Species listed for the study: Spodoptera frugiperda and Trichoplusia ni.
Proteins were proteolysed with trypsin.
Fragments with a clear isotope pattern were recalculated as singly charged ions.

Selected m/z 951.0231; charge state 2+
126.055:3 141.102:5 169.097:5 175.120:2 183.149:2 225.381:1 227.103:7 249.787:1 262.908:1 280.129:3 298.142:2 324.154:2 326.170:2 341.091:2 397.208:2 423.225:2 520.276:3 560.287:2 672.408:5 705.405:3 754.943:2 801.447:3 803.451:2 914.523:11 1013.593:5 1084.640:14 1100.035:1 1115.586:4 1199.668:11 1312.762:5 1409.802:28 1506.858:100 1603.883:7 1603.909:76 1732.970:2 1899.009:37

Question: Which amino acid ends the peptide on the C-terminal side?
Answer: R, that is, arginine.

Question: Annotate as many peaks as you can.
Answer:
1506.858 y14
1603.909 y15
1409.802 y13
1084.640 y10
1199.668 y11
914.523 y8
227.103 int(PE)
169.097 b2
1013.593 y9
1312.762 y12
141.102 a2
672.408 y6
280.129 b3-H2O
520.276 int(PPPLD)
801.447 y7
705.405 y13^2+
298.142 b3
1732.970 y16
326.170 int(PLD)
175.120 y1
423.225 int(PPLD)
397.208 int(PLDA)
324.154 int(PEP)

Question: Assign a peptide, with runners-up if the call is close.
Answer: APEPPPLDAVIEAEALLR
Confidence in the match: confident, 99%
Close rivals: none

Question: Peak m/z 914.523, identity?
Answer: mz=914.523; ion=y8; description=the last 8 residues (IEAEALLR), charge 1+

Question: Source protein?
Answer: RNA helicase (LOC118270231, A0A9R0DV37, Spodoptera frugiperda), residues 835 to 852; number of other genes with the same peptide: 3.

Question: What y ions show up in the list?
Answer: y1, y6, y7, y8, y9, y10, y11, y12, y13, y14, y15 and y16.